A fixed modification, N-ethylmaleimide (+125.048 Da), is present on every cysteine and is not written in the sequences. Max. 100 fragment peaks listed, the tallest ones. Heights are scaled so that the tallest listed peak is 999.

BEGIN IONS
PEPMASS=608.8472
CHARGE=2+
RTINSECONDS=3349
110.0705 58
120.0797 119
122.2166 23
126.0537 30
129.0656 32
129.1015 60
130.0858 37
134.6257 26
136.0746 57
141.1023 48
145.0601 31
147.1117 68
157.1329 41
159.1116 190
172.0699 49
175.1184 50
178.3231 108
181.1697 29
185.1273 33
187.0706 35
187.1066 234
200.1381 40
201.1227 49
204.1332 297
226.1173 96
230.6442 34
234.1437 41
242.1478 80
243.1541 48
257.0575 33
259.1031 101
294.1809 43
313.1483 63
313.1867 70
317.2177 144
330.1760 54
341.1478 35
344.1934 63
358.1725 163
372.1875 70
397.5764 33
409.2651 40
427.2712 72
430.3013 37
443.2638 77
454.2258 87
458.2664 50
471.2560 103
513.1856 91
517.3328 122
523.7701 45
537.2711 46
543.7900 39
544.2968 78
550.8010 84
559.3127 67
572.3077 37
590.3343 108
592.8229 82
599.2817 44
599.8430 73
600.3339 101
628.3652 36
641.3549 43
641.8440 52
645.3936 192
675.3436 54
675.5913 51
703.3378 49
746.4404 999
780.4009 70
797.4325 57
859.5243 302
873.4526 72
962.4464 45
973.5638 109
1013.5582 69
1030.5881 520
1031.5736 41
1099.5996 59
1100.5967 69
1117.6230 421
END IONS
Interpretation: VSGNITQSLLGK - 99%
Bond coverage: 11 of 11; Neutral mass: 1215.680 Da
What each peak is: y1-H2O (129.1015) | y1-NH3 (130.0858) | int. SG (145.0601) | y1 (147.1117) | a2 (159.1116) | int. GN (172.0699) | b2 (187.1066) | int. SL (201.1227) | y2 (204.1332) | b3-H2O (226.1173) | int. SGN (259.1031) | y3 (317.2177) | a4 (330.1760) | b4-NH3 (341.1478) | b4 (358.1725) | int. SGNI (372.1875) | y4 (430.3013) | a5 (443.2638) | b5-NH3 (454.2258) | b5 (471.2560) | y5 (517.3328) | y11-NH3++ (550.8010) | y11++ (559.3127) | b6 (572.3077) | prec-H2O++ (599.8430) | prec-NH3++ (600.3339) | y6-NH3 (628.3652) | y6 (645.3936) | y7 (746.4404) | y8 (859.5243) | y9 (973.5638) | b10 (1013.5582) | y10 (1030.5881) | y11-H2O (1099.5996) | y11-NH3 (1100.5967) | y11 (1117.6230)

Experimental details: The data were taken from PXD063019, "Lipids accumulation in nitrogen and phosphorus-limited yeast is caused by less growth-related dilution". The study covers Yarrowia lipolytica and Rhodotorula toruloides. Experimental condition: strain: IFO0880; material: cells; method: label-free data-dependent acquisition, Orbitrap Fusion Lumos. The protease here was trypsin. Method used for fragmentation: HCD.